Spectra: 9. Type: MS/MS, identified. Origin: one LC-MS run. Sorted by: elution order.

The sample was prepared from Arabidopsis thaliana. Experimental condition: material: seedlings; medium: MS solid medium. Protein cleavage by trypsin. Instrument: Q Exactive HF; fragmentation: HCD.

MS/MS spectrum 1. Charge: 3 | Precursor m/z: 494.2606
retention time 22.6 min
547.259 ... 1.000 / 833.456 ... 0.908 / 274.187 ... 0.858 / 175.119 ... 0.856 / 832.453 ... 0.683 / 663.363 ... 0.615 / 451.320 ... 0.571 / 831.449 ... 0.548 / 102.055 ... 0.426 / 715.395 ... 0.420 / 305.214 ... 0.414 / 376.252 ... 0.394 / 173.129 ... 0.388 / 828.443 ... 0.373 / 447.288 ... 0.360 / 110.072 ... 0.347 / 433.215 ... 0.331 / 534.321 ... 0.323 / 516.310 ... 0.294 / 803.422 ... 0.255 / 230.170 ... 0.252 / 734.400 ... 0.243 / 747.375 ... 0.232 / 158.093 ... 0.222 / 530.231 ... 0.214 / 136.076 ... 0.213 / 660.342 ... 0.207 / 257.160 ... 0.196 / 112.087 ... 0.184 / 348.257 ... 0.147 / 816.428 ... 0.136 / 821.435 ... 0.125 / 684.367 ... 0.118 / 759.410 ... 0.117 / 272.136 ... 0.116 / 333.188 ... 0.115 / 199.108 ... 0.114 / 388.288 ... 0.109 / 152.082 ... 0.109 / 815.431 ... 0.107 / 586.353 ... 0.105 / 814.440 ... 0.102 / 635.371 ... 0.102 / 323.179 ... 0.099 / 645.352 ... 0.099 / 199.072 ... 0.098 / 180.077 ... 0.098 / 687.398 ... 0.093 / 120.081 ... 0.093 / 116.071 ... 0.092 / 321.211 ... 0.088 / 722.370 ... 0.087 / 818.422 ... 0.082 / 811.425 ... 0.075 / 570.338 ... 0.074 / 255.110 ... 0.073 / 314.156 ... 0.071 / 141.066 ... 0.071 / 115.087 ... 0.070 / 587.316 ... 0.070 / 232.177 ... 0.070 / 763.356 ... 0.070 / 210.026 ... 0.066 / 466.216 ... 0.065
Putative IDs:
  (tmtpro)-AASEASINGSNR 99%
Modifications: a TMTpro tag on the N-terminus
Elemental formula: C53[13C]7H102N18[15N]2O23
Intensity explained: 46%
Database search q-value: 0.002
Order not fixed by the main ion series: G9-N11
Explained peaks: y1 = 175.119, y4 = 433.215, y5 = 547.259, y6 = 660.342, y7 = 747.375, b1 = 376.252, b2 = 447.288, b3 = 534.321, b4 = 663.363, b5 = 734.400, b6 = 821.435, y1-NH3 = 158.093, y2-NH3 = 272.136, y5-NH3 = 530.231, b3-H2O = 516.310, b4-H2O = 645.352, b6-H2O = 803.422, a1 = 348.257, a4 = 635.371, Imm-E = 102.055, Imm-R-NH3 = 112.087, cleaved tag = 305.214

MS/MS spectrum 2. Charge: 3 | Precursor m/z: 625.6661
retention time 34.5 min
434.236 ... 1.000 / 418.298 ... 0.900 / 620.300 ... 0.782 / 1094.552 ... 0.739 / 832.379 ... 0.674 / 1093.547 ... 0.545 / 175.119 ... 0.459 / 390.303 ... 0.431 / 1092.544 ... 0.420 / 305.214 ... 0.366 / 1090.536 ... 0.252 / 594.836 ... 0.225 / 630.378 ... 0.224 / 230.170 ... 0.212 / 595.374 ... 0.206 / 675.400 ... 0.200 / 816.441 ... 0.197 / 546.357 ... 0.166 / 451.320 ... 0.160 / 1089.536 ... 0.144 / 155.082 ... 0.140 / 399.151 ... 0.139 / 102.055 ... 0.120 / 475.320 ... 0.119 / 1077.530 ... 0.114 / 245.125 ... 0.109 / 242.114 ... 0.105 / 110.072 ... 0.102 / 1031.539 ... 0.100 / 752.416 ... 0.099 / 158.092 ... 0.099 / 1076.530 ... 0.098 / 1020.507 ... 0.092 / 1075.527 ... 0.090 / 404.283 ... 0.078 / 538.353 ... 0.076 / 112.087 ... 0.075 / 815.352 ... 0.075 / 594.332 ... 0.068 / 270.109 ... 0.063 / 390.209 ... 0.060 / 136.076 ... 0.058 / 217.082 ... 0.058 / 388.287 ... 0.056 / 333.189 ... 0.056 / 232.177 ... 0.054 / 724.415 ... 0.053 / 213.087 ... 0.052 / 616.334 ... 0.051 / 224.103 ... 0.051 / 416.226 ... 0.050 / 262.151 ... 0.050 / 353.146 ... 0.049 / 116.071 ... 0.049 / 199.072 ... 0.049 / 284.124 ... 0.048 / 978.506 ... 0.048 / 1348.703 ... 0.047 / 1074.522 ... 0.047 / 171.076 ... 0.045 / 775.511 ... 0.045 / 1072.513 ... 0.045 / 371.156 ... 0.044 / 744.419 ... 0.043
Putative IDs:
  (tmtpro)-VAAESTDATEGSK(tmtpro) at M+1 90%
Modifications: a TMTpro tag on the N-terminus and a TMTpro tag on K13
Elemental formula: C66[13C]14H134N16[15N]4O30
Intensity explained: 15%
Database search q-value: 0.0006
Order not fixed by the main ion series: S5-D7, A8-T9
Explained peaks: y1 = 451.320, y2 = 538.353, y3 = 595.374, y4 = 724.415, b1 = 404.283, b2 = 475.320, b3 = 546.357, b4 = 675.400, b7 = 978.506, b5-H2O = 744.419, b8-H2O = 1031.539, Imm-E = 102.055, cleaved tag = 305.214

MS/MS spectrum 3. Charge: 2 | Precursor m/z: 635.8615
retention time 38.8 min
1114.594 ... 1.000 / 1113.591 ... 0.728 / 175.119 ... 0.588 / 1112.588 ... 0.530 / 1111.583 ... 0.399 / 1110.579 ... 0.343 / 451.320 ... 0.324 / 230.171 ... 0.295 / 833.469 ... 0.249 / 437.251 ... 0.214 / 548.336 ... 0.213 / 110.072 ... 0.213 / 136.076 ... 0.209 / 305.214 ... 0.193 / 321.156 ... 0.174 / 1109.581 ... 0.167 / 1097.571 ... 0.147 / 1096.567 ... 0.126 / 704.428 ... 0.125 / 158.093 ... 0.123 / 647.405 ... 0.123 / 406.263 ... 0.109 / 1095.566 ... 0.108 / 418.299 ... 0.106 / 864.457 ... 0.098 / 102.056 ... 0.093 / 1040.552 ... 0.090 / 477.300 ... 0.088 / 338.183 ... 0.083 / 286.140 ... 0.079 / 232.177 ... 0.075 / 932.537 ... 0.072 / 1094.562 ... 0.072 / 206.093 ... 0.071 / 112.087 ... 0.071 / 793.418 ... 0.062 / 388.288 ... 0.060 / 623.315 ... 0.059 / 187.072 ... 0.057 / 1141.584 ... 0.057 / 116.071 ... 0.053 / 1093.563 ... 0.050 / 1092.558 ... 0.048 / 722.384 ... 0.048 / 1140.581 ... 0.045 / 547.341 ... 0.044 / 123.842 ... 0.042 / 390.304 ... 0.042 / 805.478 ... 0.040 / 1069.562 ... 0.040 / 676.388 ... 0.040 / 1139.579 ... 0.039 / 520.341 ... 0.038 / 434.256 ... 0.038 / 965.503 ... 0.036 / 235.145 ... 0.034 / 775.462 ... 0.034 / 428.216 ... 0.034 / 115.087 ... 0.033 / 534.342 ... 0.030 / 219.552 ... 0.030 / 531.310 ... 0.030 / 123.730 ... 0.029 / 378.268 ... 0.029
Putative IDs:
  (tmtpro)-TAAVGEVYR at M+1 99%
Modifications: a TMTpro tag on the N-terminus
Elemental formula: C50[13C]7H93N13[15N]2O17
Intensity explained: 36%
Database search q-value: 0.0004
Order not fixed by the main ion series: none
Explained peaks: y1 = 175.119, y2 = 338.183, y3 = 437.251, y5 = 623.315, y6 = 722.384, y7 = 793.418, y8 = 864.457, b1 = 406.263, b2 = 477.300, b3 = 548.336, b4 = 647.405, b5 = 704.428, b6 = 833.469, b7 = 932.537, y1-NH3 = 158.093, y2-NH3 = 321.156, a1 = 378.268, a3 = 520.341, a6 = 805.478, internal VGE = 286.140, Imm-E = 102.056, Imm-R-NH3 = 112.087, Imm-Y = 136.076, cleaved tag = 305.214

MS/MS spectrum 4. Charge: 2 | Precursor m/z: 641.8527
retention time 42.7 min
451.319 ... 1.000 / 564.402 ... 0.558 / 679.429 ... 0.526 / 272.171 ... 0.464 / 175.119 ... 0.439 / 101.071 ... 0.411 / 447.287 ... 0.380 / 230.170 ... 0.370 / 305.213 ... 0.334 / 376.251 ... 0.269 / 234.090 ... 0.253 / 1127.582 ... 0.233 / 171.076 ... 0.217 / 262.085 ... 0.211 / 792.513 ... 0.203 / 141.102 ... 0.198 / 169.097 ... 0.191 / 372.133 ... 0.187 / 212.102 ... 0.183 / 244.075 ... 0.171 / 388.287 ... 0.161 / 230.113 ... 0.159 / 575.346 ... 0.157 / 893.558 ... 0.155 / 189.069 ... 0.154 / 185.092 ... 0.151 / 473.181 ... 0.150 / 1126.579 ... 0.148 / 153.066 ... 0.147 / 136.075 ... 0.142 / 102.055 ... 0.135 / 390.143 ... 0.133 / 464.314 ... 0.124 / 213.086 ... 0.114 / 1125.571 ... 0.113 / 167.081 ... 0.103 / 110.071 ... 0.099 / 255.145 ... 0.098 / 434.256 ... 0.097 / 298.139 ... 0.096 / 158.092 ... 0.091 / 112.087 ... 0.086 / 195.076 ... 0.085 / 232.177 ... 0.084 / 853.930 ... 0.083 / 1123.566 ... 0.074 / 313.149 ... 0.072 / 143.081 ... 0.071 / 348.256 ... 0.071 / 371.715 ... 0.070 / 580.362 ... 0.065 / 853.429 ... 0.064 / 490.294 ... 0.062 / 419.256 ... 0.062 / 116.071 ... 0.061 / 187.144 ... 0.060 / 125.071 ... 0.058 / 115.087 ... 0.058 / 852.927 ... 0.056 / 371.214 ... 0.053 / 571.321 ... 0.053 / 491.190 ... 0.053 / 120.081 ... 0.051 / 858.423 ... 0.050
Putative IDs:
  C(cam)TQTLDLK(tmtpro) 99%
Modifications: carbamidomethylation on C1 and a TMTpro tag on K8
Elemental formula: C48[13C]7H96N12[15N]2O18S
Intensity explained: 43%
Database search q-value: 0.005
Order not fixed by the main ion series: C1-T2
Explained peaks: y1 = 451.319, y2 = 564.402, y3 = 679.429, y4 = 792.513, y5 = 893.558, y5²⁺ = 447.287, b2 = 262.085, b3 = 390.143, b4 = 491.190, b2-H2O = 244.075, b3-H2O = 372.133, b4-H2O = 473.181, a2 = 234.090, Imm-Q = 101.071, cleaved tag = 305.213

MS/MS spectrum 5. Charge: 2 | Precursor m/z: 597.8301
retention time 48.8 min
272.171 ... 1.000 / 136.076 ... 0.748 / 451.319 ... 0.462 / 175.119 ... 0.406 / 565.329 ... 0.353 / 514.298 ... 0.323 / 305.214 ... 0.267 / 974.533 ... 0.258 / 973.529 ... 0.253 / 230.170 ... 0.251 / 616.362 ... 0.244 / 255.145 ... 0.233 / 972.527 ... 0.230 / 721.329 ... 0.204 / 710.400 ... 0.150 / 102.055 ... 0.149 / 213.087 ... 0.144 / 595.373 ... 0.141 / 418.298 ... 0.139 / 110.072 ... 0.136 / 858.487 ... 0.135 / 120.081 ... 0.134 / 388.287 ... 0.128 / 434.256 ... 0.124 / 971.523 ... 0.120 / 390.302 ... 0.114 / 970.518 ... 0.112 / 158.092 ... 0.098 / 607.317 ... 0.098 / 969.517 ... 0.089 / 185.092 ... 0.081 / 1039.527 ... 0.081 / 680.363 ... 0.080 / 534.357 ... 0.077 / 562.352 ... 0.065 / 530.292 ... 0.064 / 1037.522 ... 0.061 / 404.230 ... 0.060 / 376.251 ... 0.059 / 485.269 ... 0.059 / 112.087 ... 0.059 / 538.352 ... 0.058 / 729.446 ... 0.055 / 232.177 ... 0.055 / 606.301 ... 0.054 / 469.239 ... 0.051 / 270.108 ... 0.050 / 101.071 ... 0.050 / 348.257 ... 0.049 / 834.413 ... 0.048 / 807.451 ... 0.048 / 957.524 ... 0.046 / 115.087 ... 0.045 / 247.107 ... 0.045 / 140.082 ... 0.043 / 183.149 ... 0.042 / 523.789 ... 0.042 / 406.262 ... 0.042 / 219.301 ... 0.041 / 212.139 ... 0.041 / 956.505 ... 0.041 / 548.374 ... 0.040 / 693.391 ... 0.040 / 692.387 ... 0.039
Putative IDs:
  (tmtpro)-LM(ox)DIEPR at M+1 98%
Modifications: a TMTpro tag on the N-terminus and oxidation on M2
Elemental formula: C45[13C]7H89N11[15N]2O16S
Intensity explained: 40%
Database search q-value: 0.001
Order not fixed by the main ion series: I4-E5
Explained peaks: y1 = 175.119, y2 = 272.171, y4 = 514.298, b1 = 418.298, b2 = 565.329, b3 = 680.363, y1-NH3 = 158.092, y2-NH3 = 255.145, b3-CH4SO = 616.362, b4-CH4SO = 729.446, b5-CH4SO = 858.487, a1 = 390.302, Imm-E = 102.055, Imm-R-NH3 = 112.087, cleaved tag = 305.214

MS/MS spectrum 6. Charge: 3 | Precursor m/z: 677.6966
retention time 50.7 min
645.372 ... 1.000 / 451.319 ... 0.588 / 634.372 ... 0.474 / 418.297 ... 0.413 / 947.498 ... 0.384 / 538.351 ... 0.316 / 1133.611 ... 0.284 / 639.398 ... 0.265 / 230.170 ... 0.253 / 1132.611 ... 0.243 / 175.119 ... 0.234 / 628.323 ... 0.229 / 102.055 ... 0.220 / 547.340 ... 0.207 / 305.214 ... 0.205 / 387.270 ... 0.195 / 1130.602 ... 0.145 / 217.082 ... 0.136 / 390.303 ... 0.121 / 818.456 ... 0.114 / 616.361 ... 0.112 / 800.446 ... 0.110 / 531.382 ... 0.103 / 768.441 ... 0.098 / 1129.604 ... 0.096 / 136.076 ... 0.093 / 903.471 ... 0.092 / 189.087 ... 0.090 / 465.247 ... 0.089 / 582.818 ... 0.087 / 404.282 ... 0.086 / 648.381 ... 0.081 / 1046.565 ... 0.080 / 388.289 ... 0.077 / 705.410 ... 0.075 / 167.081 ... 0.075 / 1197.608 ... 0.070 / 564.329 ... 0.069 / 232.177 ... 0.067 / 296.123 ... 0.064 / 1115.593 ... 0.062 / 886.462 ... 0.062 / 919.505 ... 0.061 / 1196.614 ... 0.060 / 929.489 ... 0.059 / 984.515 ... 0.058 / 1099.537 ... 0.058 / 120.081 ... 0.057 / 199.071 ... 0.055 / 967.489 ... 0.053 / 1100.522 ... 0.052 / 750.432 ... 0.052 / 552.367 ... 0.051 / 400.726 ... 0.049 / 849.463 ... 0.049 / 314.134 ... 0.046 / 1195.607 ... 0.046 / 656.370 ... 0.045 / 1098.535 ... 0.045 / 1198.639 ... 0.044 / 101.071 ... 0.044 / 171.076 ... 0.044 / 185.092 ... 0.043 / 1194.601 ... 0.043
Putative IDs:
  (tmtpro)-LESPSEVSEETSK(tmtpro) at M+1 99%
Modifications: a TMTpro tag on the N-terminus and a TMTpro tag on K13
Elemental formula: C74[13C]14H146N16[15N]4O33
Intensity explained: 53%
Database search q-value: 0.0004
Order not fixed by the main ion series: P4-S5, S8-E9
Explained peaks: y1 = 451.319, y2 = 538.351, y3 = 639.398, y4 = 768.441, y6 = 984.515, b1 = 418.297, b2 = 547.340, b3 = 634.372, b5 = 818.456, b6 = 947.498, b7 = 1046.565, y4-H2O = 750.432, y6-NH3 = 967.489, y8-NH3 = 1195.607, b3-H2O = 616.361, b5-H2O = 800.446, b6-H2O = 929.489, b8-H2O = 1115.593, a1 = 390.303, a6 = 919.505, internal SP-H2O = 167.081, internal TS-H2O = 171.076, internal SP = 185.092, internal TS = 189.087, internal ES-H2O = 199.071, internal ES = 217.082, internal ESP-H2O = 296.123, internal ESP = 314.134, Imm-E = 102.055, cleaved tag = 305.214, y8-NH3 M+1 = 1196.614, y8-NH3 M+2 = 1197.608

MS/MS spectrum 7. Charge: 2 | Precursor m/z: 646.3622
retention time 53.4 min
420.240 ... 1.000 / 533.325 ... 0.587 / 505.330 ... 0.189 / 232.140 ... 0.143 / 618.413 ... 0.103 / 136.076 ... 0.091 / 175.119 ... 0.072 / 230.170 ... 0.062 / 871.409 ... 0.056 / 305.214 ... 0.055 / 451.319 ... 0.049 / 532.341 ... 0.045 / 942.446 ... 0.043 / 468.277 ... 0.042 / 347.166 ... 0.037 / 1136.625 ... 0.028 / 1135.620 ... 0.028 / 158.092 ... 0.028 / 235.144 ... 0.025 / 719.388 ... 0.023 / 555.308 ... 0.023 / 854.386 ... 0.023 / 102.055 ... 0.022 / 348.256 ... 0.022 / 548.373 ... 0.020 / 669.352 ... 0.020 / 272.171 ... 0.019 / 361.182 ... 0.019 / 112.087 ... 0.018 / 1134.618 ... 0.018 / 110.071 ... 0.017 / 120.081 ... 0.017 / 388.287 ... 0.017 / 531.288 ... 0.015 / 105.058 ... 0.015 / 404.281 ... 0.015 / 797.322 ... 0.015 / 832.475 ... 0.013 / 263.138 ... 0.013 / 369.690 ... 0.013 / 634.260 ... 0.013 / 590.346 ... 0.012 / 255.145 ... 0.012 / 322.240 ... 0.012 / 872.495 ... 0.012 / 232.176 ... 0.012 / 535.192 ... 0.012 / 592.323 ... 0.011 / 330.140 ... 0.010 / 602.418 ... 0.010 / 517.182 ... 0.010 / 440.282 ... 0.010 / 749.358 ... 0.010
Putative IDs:
  (tmtpro)-DAVELIN(deam)GR 99%
Modifications: a TMTpro tag on the N-terminus and deamidation on N7
Elemental formula: C49[13C]7H95N13[15N]2O19
Intensity explained: 45%
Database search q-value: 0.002
Order not fixed by the main ion series: A2-V3
Explained peaks: y1 = 175.119, y2 = 232.140, y3 = 347.166, b1 = 420.240, b3 = 590.346, b4 = 719.388, b5 = 832.475, y1-NH3 = 158.092, y3-NH3 = 330.140, Imm-E = 102.055, Imm-R-NH3 = 112.087, cleaved tag = 305.214

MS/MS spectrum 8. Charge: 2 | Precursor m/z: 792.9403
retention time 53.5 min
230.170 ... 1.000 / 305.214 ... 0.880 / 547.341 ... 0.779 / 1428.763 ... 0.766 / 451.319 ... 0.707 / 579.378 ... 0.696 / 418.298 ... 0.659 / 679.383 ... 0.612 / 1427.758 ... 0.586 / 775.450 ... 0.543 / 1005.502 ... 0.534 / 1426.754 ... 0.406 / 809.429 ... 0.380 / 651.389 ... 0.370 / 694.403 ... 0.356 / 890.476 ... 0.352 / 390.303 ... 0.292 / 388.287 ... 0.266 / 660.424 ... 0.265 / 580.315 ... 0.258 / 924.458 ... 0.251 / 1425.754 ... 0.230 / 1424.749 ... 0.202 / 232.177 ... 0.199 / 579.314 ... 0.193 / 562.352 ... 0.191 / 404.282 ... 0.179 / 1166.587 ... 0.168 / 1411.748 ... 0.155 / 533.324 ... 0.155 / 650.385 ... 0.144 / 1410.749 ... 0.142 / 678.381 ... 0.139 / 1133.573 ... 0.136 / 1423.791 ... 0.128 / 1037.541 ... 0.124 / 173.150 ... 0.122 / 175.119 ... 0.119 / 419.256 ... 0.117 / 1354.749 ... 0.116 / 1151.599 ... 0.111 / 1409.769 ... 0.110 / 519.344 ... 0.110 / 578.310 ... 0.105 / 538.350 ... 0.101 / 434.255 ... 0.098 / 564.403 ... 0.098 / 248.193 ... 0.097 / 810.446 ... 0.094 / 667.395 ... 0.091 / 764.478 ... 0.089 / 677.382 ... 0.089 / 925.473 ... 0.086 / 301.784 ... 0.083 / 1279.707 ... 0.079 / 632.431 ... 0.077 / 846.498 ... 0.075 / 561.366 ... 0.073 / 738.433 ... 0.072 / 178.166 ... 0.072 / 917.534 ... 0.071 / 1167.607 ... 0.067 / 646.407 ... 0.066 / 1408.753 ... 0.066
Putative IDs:
  (tmtpro)-LEIDDDQK(tmtpro) at M+1 99%
Modifications: a TMTpro tag on the N-terminus and a TMTpro tag on K8
Elemental formula: C56[13C]14H116N12[15N]4O24
Intensity explained: 49%
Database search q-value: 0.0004
Order not fixed by the main ion series: none
Explained peaks: y1 = 451.319, y2 = 579.378, y3 = 694.403, y4 = 809.429, y5 = 924.458, y6 = 1037.541, y7 = 1166.587, b1 = 418.298, b2 = 547.341, b3 = 660.424, b4 = 775.450, b5 = 890.476, b6 = 1005.502, b7 = 1133.573, y2-H2O = 561.366, y2-NH3 = 562.352, y3-NH3 = 677.382, a1 = 390.303, a2 = 519.344, a3 = 632.431, cleaved tag = 305.214, y3-NH3 M+1 = 678.381

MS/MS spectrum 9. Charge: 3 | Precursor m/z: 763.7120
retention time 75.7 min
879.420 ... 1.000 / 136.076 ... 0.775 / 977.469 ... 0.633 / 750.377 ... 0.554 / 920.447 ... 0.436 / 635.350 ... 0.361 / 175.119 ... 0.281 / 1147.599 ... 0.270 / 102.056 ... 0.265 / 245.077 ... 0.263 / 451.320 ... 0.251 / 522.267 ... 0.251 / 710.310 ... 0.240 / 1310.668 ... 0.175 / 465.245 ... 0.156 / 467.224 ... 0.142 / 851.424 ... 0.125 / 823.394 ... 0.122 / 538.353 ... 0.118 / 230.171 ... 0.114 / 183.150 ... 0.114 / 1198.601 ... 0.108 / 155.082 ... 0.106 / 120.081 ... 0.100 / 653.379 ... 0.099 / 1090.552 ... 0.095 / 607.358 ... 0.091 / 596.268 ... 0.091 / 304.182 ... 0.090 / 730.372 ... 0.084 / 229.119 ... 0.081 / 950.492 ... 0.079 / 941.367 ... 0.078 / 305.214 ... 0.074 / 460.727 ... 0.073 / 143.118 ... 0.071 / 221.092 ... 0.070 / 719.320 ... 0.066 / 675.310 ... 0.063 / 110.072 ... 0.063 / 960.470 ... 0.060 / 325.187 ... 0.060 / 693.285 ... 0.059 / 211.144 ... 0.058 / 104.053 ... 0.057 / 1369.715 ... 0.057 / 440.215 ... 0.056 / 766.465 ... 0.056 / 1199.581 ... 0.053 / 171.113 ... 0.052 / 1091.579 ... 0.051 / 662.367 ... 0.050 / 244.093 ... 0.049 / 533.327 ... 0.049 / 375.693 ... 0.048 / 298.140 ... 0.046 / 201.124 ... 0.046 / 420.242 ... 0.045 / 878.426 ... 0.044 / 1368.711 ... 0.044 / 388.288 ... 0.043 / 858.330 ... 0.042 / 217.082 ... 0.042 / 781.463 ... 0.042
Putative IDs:
  (tmtpro)-C(cam)GIDEVYGLGPLNEYER at M+1 99%
Modifications: a TMTpro tag on the N-terminus and carbamidomethylation on C1
Elemental formula: C94[13C]7H155N23[15N]2O33S
Intensity explained: 73%
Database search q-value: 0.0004
Order not fixed by the main ion series: V6-G8, Y15-E16
Explained peaks: y1 = 175.119, y3 = 467.224, y4 = 596.268, y5 = 710.310, y6 = 823.394, y7 = 920.447, y7²⁺ = 460.727, y8 = 977.469, y9 = 1090.552, b1 = 465.245, b2 = 522.267, b3 = 635.350, b4 = 750.377, b5 = 879.420, y5-NH3 = 693.285, b6-H2O = 960.470, a3 = 607.358, a5 = 851.424, internal GI-CO = 143.118, internal GP = 155.082, internal GI = 171.113, internal PL-CO = 183.150, internal ID-CO = 201.124, internal PL = 211.144, internal DE-CO = 217.082, internal YG = 221.092, internal ID = 229.119, internal NE = 244.093, internal DE = 245.077, internal PLN = 325.187, Imm-E = 102.056, Imm-Y = 136.076, cleaved tag = 305.214